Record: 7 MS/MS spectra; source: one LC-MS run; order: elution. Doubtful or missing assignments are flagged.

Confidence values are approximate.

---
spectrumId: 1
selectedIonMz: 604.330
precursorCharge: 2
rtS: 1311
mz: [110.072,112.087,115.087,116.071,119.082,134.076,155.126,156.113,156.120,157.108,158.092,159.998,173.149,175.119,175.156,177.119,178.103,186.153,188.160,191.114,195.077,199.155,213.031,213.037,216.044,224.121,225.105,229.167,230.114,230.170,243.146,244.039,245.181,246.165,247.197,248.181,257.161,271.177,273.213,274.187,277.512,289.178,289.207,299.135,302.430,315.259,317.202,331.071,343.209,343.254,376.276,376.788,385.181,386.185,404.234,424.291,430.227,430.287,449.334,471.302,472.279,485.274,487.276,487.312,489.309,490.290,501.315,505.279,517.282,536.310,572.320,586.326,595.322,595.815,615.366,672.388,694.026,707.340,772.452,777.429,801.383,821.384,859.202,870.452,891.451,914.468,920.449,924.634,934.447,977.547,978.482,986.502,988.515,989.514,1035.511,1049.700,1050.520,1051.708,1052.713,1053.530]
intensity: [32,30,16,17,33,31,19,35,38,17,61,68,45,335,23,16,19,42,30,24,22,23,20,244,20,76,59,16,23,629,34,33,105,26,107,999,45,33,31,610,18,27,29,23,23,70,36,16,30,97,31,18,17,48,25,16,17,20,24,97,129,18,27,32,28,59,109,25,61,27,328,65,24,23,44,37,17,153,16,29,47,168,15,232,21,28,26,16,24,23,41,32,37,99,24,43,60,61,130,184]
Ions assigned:
- imm. R-NH3, 112.09
- y_1-H2O+, 157.11
- y_1-NH3+, 158.09
- y_1+, 175.12
- cleaved tag, 230.17
- y_2-NH3+, 271.18
- a_1+, 289.21
- b_1+, 317.20
- b_2+, 404.23
- b_3-H2O+, 487.28
- y_4+, 501.32
- b_3+, 505.28
- parent-H2O++, 595.32
- parent-NH3++, 595.82
- b_5+, 707.34
- b_6+, 821.38
- y_8+, 891.45
- b_7+, 920.45
Best match: [TMT6plex]-SSTSDNVLR
Match probability: 90%
Chemical formula: C46[13C]4H87N14[15N]O19; Monoisotopic mass: 1206.6407 Da; Matched intensity: 24%; Cleavages seen: 7 of 8

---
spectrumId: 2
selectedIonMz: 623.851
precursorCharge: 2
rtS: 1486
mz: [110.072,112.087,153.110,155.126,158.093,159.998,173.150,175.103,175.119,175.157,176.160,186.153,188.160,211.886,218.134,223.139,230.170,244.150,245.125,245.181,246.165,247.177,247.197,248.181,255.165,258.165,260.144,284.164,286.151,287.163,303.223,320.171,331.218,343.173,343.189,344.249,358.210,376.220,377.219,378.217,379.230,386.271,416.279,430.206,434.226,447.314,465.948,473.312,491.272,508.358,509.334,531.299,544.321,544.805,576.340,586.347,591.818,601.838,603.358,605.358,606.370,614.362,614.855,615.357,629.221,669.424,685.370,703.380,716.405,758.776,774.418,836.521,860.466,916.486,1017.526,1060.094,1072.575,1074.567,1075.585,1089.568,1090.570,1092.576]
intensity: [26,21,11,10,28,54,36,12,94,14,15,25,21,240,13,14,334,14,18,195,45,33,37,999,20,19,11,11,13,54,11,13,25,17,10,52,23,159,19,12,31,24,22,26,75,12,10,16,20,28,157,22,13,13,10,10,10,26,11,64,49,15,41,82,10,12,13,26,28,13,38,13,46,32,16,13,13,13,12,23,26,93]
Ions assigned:
- imm. R-NH3, 112.09
- y_1-NH3+, 158.09
- y_1+, 175.12
- cleaved tag, 230.17
- y_3-NH3+, 286.15
- a_1+, 303.22
- b_1+, 331.22
- y_4-NH3+, 343.17
- b_3+, 531.30
- y_6+, 544.32
- b_5-H2O+, 685.37
- b_5+, 703.38
- y_8+, 716.41
- b_6+, 774.42
- y_10+, 916.49
- b_10+, 1072.58
Best match: [TMT6plex]-TAEATAIGGAR
Match probability: 90%
Chemical formula: C49[13C]4H92N15[15N]O18; Monoisotopic mass: 1245.6880 Da; Matched intensity: 18%; Cleavages seen: 5 of 10

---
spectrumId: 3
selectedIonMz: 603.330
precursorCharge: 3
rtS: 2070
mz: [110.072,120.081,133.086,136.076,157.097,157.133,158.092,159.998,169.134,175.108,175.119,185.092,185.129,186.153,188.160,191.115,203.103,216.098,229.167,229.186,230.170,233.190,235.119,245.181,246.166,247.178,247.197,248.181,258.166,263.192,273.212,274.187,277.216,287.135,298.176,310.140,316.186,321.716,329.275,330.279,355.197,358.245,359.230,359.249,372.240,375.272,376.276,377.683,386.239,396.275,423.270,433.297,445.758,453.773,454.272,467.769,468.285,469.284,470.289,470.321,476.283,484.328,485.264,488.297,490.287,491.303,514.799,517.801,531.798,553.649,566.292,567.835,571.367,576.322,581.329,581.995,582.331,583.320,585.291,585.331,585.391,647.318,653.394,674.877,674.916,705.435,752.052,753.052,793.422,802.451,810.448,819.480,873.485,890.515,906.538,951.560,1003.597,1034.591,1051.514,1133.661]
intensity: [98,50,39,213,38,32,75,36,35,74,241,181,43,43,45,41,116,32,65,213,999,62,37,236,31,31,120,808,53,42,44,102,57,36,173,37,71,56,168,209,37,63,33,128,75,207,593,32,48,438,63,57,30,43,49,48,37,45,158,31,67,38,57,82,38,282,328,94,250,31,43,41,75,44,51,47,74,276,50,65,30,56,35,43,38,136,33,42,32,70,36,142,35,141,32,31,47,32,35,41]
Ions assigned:
- imm. Y, 136.08
- y_1-NH3+, 158.09
- y_1+, 175.12
- cleaved tag, 230.17
- y_2+, 274.19
- b_6++, 386.24
- b_7++, 467.77
- b_8++, 531.80
- b_9++, 581.33
- parent-CH4SO+++, 582.00
- parent-CH4SO+++ isotope, 582.33
- y_5-CH4SO+, 583.32
- y_5+, 647.32
- b_5-NH3+, 653.39
- y_7-CH4SO+, 810.45
Best match: [TMT6plex]-RVGGATYQVPM[Oxidation]EVR
Match probability: 90%
Chemical formula: C75[13C]4H131N22[15N]O23S; Monoisotopic mass: 1806.9613 Da; Matched intensity: 24%; Cleavages seen: 6 of 13

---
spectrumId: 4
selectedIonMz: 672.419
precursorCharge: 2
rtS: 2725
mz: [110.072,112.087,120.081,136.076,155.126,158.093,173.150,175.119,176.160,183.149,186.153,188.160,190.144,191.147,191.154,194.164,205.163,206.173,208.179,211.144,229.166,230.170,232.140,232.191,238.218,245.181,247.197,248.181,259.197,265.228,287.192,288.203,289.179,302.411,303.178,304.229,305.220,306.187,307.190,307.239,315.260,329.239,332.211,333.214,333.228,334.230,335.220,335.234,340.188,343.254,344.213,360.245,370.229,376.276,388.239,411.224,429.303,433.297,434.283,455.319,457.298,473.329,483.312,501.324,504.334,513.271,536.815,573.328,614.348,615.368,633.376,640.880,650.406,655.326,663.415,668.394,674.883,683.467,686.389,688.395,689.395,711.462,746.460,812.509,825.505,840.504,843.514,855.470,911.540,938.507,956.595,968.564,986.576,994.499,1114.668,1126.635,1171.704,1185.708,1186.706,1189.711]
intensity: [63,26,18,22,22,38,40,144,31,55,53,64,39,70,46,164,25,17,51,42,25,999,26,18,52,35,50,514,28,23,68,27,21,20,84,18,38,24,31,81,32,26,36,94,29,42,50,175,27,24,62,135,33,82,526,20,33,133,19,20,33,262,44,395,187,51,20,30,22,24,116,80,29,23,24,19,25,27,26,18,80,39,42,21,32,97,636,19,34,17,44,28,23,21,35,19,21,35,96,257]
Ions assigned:
- cleaved tag, 230.17
- a_1+, 259.20
- b_1+, 287.19
- int(PLE), 340.19
- a_2+, 360.25
- b_2-H2O+, 370.23
- y_1+, 376.28
- b_2+, 388.24
- int(PLEA), 411.22
- y_2+, 433.30
- a_3+, 473.33
- b_3-H2O+, 483.31
- b_3+, 501.32
- y_3+, 504.33
- y_4-H2O+, 615.37
- y_4+, 633.38
- parent-H2O++, 663.42
- a_5+, 683.47
- b_5+, 711.46
- y_5+, 746.46
- a_6+, 812.51
- y_6-H2O+, 825.51
- b_6+, 840.50
- y_6+, 843.51
- b_7+, 911.54
- y_7+, 956.60
- b_8+, 968.56
Best match: [TMT6plex]-GTIPLEAGK[TMT6plex]
Match probability: 99%
Chemical formula: C55[13C]8H108N12[15N]2O17; Monoisotopic mass: 1342.8226 Da; Matched intensity: 52%; Cleavages seen: 8 of 8

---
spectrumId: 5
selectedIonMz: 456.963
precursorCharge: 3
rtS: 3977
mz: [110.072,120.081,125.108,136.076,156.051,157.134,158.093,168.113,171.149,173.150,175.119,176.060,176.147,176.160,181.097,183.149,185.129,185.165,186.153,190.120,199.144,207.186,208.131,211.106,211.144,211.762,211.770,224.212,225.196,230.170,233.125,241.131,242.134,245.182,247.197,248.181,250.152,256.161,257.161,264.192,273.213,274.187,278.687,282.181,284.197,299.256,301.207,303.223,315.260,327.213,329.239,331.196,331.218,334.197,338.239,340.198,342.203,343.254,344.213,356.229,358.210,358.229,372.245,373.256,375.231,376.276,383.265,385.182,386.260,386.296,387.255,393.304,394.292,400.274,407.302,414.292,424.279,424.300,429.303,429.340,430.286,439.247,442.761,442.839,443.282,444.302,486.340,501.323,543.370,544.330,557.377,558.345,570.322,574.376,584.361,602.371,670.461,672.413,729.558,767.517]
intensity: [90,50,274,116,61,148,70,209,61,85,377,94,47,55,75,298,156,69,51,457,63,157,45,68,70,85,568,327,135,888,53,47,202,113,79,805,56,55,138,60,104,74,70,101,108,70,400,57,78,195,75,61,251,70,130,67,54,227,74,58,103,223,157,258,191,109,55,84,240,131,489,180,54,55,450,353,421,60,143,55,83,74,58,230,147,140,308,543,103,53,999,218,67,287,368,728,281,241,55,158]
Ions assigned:
- y_1-NH3+, 158.09
- y_1+, 175.12
- cleaved tag, 230.17
- y_2-NH3+, 257.16
- y_2+, 274.19
- int(PIA), 282.18
- int(AIV), 284.20
- a_1+, 303.22
- b_1+, 331.22
- y_3-NH3+, 356.23
- y_3+, 373.26
- int(AIVV), 383.27
- b_2+, 444.30
- y_4+, 486.34
- b_3+, 501.32
- y_5+, 557.38
- a_4+, 574.38
- b_4-H2O+, 584.36
- b_4+, 602.37
- y_6+, 670.46
- y_7+, 767.52
Best match: [TMT6plex]-TLGTPIAIVVR
Match probability: 99%
Chemical formula: C60[13C]4H114N15[15N]O16; Monoisotopic mass: 1367.8703 Da; Matched intensity: 34%; Cleavages seen: 10 of 10

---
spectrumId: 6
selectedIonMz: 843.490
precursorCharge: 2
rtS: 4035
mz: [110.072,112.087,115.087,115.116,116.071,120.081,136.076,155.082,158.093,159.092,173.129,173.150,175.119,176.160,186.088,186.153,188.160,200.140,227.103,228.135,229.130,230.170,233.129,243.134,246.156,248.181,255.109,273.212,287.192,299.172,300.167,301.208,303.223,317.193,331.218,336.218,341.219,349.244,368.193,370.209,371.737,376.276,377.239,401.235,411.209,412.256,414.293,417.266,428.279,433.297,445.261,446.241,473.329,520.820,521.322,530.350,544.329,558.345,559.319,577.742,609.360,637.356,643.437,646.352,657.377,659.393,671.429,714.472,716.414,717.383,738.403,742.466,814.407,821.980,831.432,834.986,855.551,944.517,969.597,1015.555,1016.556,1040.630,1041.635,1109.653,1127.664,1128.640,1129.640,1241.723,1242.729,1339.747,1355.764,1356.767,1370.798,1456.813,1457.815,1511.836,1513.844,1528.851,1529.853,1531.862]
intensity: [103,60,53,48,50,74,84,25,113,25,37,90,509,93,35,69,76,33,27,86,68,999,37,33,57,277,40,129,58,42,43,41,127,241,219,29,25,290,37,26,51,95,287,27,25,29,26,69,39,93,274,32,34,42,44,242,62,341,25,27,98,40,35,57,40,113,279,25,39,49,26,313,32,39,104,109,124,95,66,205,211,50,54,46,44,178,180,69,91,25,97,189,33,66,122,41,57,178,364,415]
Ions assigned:
- imm. R-NH3, 112.09
- y_1-NH3+, 158.09
- y_1+, 175.12
- int(NA), 186.09
- int(NL-CO), 200.14
- int(NL), 228.14
- y_2-NH3+, 229.13
- cleaved tag, 230.17
- int(IE), 243.13
- y_2+, 246.16
- int(ALN), 299.17
- y_3-NH3+, 300.17
- a_1+, 303.22
- y_3+, 317.19
- b_1+, 331.22
- int(NLL), 341.22
- int(ALNA), 370.21
- int(NLLA), 412.26
- a_2+, 417.27
- b_2+, 445.26
- y_4+, 446.24
- a_3+, 530.35
- b_3+, 558.35
- y_5+, 559.32
- a_4+, 643.44
- y_6+, 646.35
- b_4+, 671.43
- a_5+, 714.47
- y_7+, 717.38
- b_5+, 742.47
- y_8-NH3+, 814.41
- y_8+, 831.43
- parent-NH3++, 834.99
- b_6+, 855.55
- y_9+, 944.52
- b_7+, 969.60
- y_10+, 1015.56
- y_10+ isotope, 1016.56
- b_8+, 1040.63
- b_8+ isotope, 1041.64
- b_9-H2O+, 1109.65
- b_9+, 1127.66
- y_11+, 1128.64
- y_11+ isotope, 1129.64
- y_12+, 1241.72
- y_12+ isotope, 1242.73
- y_13+, 1355.76
Best match: [TMT6plex]-TNLLALNASIEAAR
Match probability: 50%
Could also be: [TMT6plex]-TNLLAINASIEAAR (50%)
I/L variants: identical fragment masses.

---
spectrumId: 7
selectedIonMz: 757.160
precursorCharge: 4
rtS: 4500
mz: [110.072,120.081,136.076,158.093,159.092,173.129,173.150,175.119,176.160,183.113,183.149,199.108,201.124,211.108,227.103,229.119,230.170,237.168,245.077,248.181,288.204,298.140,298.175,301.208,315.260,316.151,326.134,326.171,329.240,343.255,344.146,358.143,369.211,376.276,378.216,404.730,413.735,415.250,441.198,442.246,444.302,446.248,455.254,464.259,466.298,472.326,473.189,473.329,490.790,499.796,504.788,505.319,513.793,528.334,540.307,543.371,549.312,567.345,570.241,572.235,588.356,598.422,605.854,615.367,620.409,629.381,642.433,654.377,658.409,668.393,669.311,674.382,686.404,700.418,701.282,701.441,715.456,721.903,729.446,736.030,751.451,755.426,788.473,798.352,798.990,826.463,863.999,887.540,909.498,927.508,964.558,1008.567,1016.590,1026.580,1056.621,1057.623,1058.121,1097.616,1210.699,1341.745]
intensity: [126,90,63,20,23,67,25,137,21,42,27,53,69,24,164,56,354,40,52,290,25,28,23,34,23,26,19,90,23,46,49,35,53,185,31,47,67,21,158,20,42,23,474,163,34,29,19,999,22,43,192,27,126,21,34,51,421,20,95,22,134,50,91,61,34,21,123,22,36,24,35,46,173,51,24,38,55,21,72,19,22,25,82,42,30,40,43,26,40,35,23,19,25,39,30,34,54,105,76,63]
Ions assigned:
- imm. H, 110.07
- int(TV-CO), 173.13
- int(TV-H2O), 183.11
- int(PE-CO), 199.11
- int(TV), 201.12
- int(EV-H2O), 211.11
- int(PE), 227.10
- int(EV), 229.12
- cleaved tag, 230.17
- y_2++, 237.17
- int(DE), 245.08
- int(EVS-H2O), 298.14
- int(EVS), 316.15
- int(EVD-H2O), 326.13
- int(PEV), 326.17
- b_1+, 329.24
- int(EVD), 344.15
- int(MPE), 358.14
- b_5-H2O++, 369.21
- y_1+, 376.28
- b_5++, 378.22
- b_6-H2O++, 404.73
- b_6++, 413.74
- int(PEVD), 441.20
- b_7-H2O++, 455.25
- b_7++, 464.26
- b_2+, 466.30
- int(EVDE), 473.19
- y_2+, 473.33
- y_7-H2O++, 499.80
- b_8-H2O++, 504.79
- b_8++, 513.79
- b_9-H2O++, 540.31
- b_9++, 549.31
- b_3+, 567.35
- int(PEVDE), 570.24
- y_3+, 588.36
- b_10++, 605.85
- b_4+, 654.38
- int(PEVDEV), 669.31
- y_4+, 701.44
- b_5+, 755.43
- y_5+, 788.47
- b_6+, 826.46
- y_6+, 887.54
- b_7-H2O+, 909.50
- b_7+, 927.51
- b_8-H2O+, 1008.57
- y_7+, 1016.59
- b_8+, 1026.58
- b_9+, 1097.62
- b_10+, 1210.70
- b_11+, 1341.75
Best match: [TMT6plex]-VHTSTATVAIMPEVDEVEVSIDPK[TMT6plex]
Match probability: 99%
Chemical formula: C127[13C]8H223N29[15N]2O44S; Monoisotopic mass: 3024.6095 Da; Matched intensity: 71%; Cleavages seen: 18 of 23

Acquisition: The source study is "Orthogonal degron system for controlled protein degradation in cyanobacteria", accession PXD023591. Taxon: Synechococcus elongatus PCC 7942 = FACHB-805. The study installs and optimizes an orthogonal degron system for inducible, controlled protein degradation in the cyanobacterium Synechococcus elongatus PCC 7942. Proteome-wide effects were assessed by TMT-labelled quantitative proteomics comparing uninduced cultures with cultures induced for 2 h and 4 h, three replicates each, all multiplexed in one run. Recorded for this sample: strain: PCC 7942; method: TMT labelling, nanoLC-MS/MS Q Exactive HF-X, HCD DDA; mixed conditions: uninduced, 2 h induced, 4 h induced degron system (3 replicates each). Digested with trypsin.